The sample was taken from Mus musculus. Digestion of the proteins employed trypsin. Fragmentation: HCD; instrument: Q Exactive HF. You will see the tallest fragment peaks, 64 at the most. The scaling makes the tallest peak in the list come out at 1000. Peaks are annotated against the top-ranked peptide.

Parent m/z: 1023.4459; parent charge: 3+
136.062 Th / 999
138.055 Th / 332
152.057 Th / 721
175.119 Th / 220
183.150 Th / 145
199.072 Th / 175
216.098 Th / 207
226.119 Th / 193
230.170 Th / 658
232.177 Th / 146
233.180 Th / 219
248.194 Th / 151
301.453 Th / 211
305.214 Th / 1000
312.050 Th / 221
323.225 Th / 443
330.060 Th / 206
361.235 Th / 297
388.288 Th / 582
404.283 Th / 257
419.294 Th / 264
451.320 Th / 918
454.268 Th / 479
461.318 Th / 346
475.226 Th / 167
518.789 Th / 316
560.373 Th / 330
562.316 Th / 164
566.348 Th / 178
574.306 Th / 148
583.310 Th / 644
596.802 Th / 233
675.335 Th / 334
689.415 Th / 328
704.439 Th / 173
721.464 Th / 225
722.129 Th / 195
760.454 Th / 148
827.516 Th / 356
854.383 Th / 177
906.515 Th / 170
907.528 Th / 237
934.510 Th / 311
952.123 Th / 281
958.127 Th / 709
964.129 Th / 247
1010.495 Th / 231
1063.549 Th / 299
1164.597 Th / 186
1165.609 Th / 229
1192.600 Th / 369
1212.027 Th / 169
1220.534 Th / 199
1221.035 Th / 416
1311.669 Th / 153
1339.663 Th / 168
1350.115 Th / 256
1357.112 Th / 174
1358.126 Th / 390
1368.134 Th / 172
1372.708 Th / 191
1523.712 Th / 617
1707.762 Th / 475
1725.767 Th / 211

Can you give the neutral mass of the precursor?
Computed: 3067.316 Da. Method: (m/z − 1.00728) × 3.

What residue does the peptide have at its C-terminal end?
The residue is lysine (K).

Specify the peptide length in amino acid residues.
20 residues in total.

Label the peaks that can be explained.
ion	m/z
y1+ +K(+304.21)	451.320
y4+ +GGR	721.464
y4++	361.235
y6+ +GE	907.528
y6++	454.268
y7++ +E	518.789
y8+ +E	1165.609
y8++	583.310
b1+ +(+304.21)-R	461.318
b3++ +IA	323.225
b5+ +C(+57.02)E	934.510
b6+ +E	1063.549
b7+ +E	1192.600
b7++	596.802
b8+ +F	1339.663
y4-NH3+	704.439
y8-H2O++	574.306
y10-H3PO4++	675.335
b10-H3PO4+	1523.712
a5+	906.515
a7+	1164.597
a8+	1311.669
whole tag	305.214

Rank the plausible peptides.
(+304.21)-RIAC(+57.02)EEEFS(+79.97)DS(+79.97)DEEGEGGRK(+304.21), confident

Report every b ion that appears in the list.
b1, b3, b5, b6, b7 and b8.

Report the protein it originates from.
Histone deacetylase 1 (Hdac1, O09106), residues 413 to 432.

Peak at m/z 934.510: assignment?
The ion b5+ accounts for m/z 934.510: the first 5 residues (RIACE), charge 1+.

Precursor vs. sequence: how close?
The theoretical m/z is 1023.4449, which gives an error of +1.0 ppm.